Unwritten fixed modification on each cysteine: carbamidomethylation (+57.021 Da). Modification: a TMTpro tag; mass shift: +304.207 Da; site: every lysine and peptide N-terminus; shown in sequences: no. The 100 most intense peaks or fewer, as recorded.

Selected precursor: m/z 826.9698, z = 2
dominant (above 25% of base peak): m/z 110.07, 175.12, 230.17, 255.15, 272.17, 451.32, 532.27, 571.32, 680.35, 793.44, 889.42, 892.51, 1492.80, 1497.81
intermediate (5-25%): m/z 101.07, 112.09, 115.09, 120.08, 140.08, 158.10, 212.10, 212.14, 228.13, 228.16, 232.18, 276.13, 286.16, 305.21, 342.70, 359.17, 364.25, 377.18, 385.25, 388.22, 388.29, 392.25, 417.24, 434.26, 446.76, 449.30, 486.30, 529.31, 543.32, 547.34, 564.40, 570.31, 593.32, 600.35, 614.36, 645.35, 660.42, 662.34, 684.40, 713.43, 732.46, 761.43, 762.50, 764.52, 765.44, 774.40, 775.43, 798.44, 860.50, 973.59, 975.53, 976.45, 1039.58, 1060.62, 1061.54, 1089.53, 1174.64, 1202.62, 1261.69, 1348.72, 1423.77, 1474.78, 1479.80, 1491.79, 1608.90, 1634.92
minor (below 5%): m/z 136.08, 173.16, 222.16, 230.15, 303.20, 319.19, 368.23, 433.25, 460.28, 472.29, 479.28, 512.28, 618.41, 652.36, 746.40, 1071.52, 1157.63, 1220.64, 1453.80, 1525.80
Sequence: SSNSLVFQTLPR [99%]
Modified residues: only the fixed ones
Formula: C67[13C]7H122N18[15N]2O22
Precursor mass error: +2.0 ppm
Matched intensity: 34%
Backbone bonds with an ion: 11 of 11
Protein: Ribonucleases P/MRP protein subunit POP1 (POP1, Q99575)
Position in protein: 126-137
Species: Homo sapiens
Precursor neutral mass: 1651.925 Da
Order taken from the database: none
Labelled peaks: 101.07 = immonium Q | 112.09 = immonium R-17 | 120.08 = immonium F | 175.12 = y1 | 255.15 = y2-17 | 272.17 = y2 | 305.21 = tag ion | 359.17 = internal FQT-18 | 364.25 = a1 | 368.23 = y3-17 | 377.18 = internal FQT | 385.25 = y3 | 392.25 = b1 | 479.28 = b2 | 486.30 = y4 | 593.32 = b3 | 614.36 = y5 | 652.36 = a4 | 662.34 = b4-18 | 680.35 = b4 | 761.43 = y6 | 765.44 = a5 | 775.43 = b5-18 | 793.44 = b5 | 860.50 = y7 | 892.51 = b6 | 973.59 = y8 | 1039.58 = b7 | 1060.62 = y9 | 1157.63 = y10-17 | 1261.69 = y11

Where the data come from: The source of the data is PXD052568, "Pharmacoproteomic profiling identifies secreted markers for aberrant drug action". Organism of origin: Homo sapiens. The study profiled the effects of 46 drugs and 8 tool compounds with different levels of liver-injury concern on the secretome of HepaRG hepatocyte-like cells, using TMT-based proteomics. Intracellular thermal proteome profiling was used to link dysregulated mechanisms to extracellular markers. Proteins were proteolysed with trypsin.